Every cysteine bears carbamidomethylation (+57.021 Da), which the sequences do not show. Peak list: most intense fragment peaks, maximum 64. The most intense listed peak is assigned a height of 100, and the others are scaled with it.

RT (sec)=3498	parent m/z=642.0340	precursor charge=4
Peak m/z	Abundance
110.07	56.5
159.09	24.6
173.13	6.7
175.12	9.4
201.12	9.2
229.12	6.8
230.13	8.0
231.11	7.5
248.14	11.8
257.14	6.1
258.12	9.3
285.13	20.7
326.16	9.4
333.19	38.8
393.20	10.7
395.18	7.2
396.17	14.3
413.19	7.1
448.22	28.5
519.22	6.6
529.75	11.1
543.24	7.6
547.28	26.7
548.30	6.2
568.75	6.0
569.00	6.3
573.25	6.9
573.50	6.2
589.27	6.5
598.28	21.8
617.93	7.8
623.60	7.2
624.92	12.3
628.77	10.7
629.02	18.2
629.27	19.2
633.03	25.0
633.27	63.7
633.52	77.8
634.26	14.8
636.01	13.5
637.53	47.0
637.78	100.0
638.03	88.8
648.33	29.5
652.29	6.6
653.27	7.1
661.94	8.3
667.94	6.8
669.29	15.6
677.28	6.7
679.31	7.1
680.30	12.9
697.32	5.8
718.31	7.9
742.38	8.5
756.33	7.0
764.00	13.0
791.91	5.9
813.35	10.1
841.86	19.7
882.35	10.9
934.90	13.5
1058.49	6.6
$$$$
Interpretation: QFHFHWGNSNDHGSEHTVDGTR
Match confidence: 99%
Close rivals: none found
Mods: none
Chemical formula: C110H149N37O36
Calculated monoisotopic mass: 2564.0966 Da
Share of listed intensity explained: 67%
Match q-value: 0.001
Cleavage: one end was not made by the enzyme
Fragment assignments:
  637.78 precursor-NH3^4
  638.03 precursor-NH3^4 iso1
  110.07 imm. H
  637.53 precursor-H2O^4
  333.19 y_3
  648.33 y_6
  448.22 y_4
  547.28 y_5
  159.09 imm. W
  598.28 y_11^2
  285.13 int. FH
  841.86 y_16^2
  669.29 y_18^3
  396.17 b_3-NH3
  934.90 y_17^2
  680.30 b_5-NH3
  248.14 a_2
  529.75 y_10^2
  882.35 b_15-NH3^2
  393.20 y_7^2
  813.35 y_15^2
  175.12 y_1
  258.12 b_2-H2O
  201.12 int. TV
  718.31 y_19^3
  543.24 b_4-NH3
  395.18 b_3-H2O
  623.60 y_17^3
  413.19 b_3
  679.31 b_5-H2O
  756.33 y_14^2
  573.25 y_20^4
  677.28 b_11-NH3^2
  173.13 int. TV-CO
  519.22 b_8-NH3^2
  1058.49 y_10
  589.27 y_11-H2O^2
  573.50 y_20^4 iso1
  257.14 int. FH-CO
  697.32 b_5

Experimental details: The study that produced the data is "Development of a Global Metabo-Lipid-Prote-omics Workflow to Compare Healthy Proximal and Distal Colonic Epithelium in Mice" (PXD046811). The analysed material came from Mus musculus. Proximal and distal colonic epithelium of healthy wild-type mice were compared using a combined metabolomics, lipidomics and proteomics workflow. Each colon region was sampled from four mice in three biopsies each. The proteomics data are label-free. Experimental condition: genotype: wild type; health: healthy. Protease for the digest: trypsin. Mass spectrometer Q Exactive HF-X, fragmentation HCD.